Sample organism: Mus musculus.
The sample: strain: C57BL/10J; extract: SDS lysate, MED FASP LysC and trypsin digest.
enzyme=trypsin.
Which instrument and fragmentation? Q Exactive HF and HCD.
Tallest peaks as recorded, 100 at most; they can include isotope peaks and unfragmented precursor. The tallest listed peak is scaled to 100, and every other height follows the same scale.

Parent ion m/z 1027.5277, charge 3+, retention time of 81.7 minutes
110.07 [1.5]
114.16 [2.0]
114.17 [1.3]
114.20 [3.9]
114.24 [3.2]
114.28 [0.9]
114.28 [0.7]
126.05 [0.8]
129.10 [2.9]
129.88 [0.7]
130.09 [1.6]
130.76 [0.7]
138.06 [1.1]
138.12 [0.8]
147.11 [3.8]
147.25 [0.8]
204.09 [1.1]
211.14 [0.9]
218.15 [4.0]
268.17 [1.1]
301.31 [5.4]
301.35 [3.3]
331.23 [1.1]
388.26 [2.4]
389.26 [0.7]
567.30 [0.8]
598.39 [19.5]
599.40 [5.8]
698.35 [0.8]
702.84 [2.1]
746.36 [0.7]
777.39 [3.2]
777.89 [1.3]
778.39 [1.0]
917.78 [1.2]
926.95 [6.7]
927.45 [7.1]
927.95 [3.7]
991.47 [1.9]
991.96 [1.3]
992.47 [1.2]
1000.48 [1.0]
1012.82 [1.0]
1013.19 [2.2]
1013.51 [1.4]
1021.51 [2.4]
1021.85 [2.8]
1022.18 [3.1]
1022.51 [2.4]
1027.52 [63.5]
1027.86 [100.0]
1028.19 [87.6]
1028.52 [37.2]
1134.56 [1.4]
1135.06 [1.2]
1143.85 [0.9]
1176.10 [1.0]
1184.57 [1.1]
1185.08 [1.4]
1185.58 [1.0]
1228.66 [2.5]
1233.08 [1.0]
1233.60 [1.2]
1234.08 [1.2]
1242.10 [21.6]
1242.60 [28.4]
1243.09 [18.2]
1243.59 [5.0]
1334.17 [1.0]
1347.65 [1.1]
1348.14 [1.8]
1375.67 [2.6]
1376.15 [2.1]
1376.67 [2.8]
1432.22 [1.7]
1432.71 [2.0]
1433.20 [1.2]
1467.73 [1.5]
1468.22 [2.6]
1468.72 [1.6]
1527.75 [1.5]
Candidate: GRMGPPGRESVSLAGTPSDETLATDPLGLAK
How sure: 90%
Mods: none | Calculated mass: 3079.5608 Da | Mass error: +0.1 ppm | Share of listed intensity explained: 85% | Source protein: Liprin-alpha-3 (Ppfia3, P60469) | Position in protein: 777-807 | Organism: Mus musculus | Order not shown by the fragments: G1-T16, P17-D19, T21-D25, P26-L27
Assignments: {"147.11": "y1+", "218.15": "y2+", "331.23": "y3+", "388.26": "y4+", "598.39": "y6+", "777.39": "b16++", "926.95": "b19++", "991.47": "b20++", "1242.10": "b25++", "1375.67": "b28++", "1432.22": "b29++", "1467.73": "b30++", "129.10": "y1-H2O+", "130.09": "y1-NH3+", "1027.52": "p+++", "268.17": "int PLG", "389.26": "y4+ M+1", "599.40": "y6+ M+1", "777.89": "b16++ M+1", "778.39": "b16++ M+2", "927.45": "b19++ M+1", "927.95": "b19++ M+2", "1027.86": "p+++ M+1", "1028.19": "p+++ M+2", "1028.52": "p+++ M+3", "1242.60": "b25++ M+1", "1243.09": "b25++ M+2", "1243.59": "b25++ M+3", "1432.71": "b29++ M+1", "1433.20": "b29++ M+2", "1468.22": "b30++ M+1", "1468.72": "b30++ M+2"}